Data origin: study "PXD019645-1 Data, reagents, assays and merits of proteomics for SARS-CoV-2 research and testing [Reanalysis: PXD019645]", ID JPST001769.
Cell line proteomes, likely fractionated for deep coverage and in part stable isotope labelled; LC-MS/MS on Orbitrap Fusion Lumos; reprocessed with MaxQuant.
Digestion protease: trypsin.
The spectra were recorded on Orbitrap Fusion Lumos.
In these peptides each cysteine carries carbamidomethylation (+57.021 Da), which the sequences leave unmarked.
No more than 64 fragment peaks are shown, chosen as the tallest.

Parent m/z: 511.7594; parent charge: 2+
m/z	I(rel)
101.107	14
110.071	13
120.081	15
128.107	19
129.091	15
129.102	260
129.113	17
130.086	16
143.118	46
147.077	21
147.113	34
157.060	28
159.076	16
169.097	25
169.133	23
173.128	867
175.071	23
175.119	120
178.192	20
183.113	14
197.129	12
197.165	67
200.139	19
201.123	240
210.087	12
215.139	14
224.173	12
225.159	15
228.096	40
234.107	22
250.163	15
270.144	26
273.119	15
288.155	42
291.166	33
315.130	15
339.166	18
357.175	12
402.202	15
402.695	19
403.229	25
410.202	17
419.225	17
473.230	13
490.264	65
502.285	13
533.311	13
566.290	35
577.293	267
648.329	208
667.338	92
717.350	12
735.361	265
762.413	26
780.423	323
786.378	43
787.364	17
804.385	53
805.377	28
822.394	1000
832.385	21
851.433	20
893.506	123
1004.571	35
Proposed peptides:
#1 SLSSASSLDR, probability 0.99
Mods: none | Elemental formula: C40H71N13O18 | Monoisotopic mass: 1021.5040 Da | Mass error: +0.2 ppm | Share of listed intensity explained: 67% | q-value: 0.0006 | Stretches of unproven order: S1-L2, L8-D9
Fragment ions:
129.113  immonium R
147.077  internal-SS-28
157.060  internal-SS-18
159.076  internal-SA
173.128  a2
175.071  internal-SS
175.119  y1
183.113  b2-18
201.123  b2
270.144  b3-18
273.119  y2-17
288.155  b3
357.175  b4-18
402.695  y8-18^2
403.229  y3
473.230  y4-17
490.264  y4
577.293  y5
648.329  y6
717.350  y7-18
735.361  y7
804.385  y8-18
822.394  y8